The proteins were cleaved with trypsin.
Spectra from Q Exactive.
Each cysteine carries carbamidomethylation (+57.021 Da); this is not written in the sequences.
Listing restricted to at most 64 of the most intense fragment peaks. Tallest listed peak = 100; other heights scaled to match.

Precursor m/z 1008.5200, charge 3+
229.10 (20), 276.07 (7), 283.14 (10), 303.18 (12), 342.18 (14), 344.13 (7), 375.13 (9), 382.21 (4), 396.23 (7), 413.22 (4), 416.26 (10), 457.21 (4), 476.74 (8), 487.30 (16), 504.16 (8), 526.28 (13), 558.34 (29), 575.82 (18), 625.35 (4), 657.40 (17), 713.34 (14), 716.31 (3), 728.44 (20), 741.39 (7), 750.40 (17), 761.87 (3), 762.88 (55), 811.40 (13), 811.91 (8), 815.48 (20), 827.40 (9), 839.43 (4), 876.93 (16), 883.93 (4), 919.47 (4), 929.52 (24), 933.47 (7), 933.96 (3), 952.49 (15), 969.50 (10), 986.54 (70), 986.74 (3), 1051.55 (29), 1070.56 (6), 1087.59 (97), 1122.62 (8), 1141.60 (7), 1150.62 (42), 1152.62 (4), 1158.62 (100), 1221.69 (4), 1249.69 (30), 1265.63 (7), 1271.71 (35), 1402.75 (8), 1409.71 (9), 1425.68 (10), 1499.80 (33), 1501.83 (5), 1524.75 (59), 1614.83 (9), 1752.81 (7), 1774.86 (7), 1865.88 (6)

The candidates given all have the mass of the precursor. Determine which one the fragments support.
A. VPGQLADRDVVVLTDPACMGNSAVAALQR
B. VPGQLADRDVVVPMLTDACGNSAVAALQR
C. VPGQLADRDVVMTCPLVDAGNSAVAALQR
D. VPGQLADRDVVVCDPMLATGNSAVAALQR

Option D. b and y ions matched to peaks: 19 for A, 19 for B, 18 for C and 32 for D.

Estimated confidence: 99%
Fragment matches:
int PM 229.10
int CD 276.07
int PGQ 283.14
y2+ 303.18
int PML 342.18
int DPM 344.13
int VCD 375.13
b4+ 382.21
int PGQL 396.23
int PMLA 413.22
y3+ 416.26
int DPML 457.21
b9++ 476.74
y4+ 487.30
int CDPM 504.16
b10++ 526.28
y5+ 558.34
b11++ 575.82
b12++ 625.35
y6+ 657.40
y7+ 728.44
y15-H2O++ 741.39
y15++ 750.40
b14++ 762.88
b15++ 811.40
y8+ 815.48
b16++ 876.93
y9+ 929.52
b17++ 933.47
b9+ 952.49
y10+ 986.54
b10+ 1051.55
y11-NH3+ 1070.56
y11+ 1087.59
y12-NH3+ 1141.60
b11+ 1150.62
y12+ 1158.62
b12+ 1249.69
y13+ 1271.71
y14+ 1402.75
b13+ 1409.71
y15+ 1499.80
b14+ 1524.75
y16+ 1614.83
y17+ 1774.86